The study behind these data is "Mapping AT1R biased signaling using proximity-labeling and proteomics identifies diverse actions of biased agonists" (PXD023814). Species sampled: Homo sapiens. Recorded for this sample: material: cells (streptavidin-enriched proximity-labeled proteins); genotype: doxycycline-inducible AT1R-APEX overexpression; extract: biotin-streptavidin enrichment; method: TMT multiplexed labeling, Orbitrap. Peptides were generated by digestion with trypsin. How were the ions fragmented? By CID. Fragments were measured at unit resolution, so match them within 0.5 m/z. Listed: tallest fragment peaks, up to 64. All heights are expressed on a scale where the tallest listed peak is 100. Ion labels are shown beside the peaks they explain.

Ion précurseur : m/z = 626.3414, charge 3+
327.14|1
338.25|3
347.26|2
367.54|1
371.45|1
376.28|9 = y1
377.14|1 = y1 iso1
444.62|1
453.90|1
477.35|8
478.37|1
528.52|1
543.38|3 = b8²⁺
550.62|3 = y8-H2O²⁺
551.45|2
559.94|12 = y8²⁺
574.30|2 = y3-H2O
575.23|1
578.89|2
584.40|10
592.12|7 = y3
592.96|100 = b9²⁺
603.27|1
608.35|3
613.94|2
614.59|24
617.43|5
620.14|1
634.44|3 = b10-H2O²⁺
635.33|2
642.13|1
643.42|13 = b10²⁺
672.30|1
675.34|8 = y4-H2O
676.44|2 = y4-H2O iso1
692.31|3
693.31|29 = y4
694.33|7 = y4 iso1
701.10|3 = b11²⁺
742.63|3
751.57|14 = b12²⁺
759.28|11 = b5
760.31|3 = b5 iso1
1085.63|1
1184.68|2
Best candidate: [+229.1629]-LNQSSPDNVTDTK[+229.1629], very strong
Mods: a TMT 6/10/11-plex tag on the N-terminus and a TMT 6/10/11-plex tag on K13; Chemical formula: C73[13C]8H135N19[15N]2O29; Theoretical neutral mass: 1875.9944 Da; Error: +4.3 ppm; Matched intensity: 73%; Cleavages seen: 6 of 12; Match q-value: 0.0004; Organism: Homo sapiens; Measured neutral mass: 1876.002 Da